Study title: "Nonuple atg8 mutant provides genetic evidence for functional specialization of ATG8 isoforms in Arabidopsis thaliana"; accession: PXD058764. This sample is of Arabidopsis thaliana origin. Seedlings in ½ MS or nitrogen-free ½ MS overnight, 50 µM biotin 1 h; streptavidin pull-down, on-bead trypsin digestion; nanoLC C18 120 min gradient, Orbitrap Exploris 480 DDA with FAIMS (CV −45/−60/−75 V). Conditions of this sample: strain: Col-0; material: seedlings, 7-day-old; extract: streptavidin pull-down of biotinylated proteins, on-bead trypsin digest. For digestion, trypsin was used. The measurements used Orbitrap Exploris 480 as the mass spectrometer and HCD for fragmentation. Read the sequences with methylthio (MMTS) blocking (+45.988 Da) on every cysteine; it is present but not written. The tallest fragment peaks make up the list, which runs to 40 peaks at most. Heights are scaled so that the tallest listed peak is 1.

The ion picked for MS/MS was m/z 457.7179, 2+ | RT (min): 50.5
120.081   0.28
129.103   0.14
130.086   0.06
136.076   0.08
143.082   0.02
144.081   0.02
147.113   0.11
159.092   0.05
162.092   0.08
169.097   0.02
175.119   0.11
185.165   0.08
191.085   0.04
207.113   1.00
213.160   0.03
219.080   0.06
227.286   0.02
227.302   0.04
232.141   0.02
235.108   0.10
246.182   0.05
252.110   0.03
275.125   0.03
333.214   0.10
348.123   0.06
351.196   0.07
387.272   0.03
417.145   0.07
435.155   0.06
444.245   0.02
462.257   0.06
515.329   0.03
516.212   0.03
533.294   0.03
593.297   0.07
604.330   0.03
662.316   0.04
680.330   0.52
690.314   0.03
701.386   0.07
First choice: SFSMESVK
How sure: very strong, 99%
Elemental formula: C39H63N9O14S
Share of listed intensity explained: 73%
Bond coverage: 6 of 7
Peak labels:
120.081,Imm-F
129.103,y1-H2O
130.086,y1-NH3
147.113,y1
191.085,int. SM-CO
207.113,a2
219.080,int. SM
235.108,b2
246.182,y2
333.214,y3
348.123,int. SME
435.155,int. SMES
444.245,y4-H2O
462.257,y4
593.297,y5
662.316,y6-H2O
680.330,y6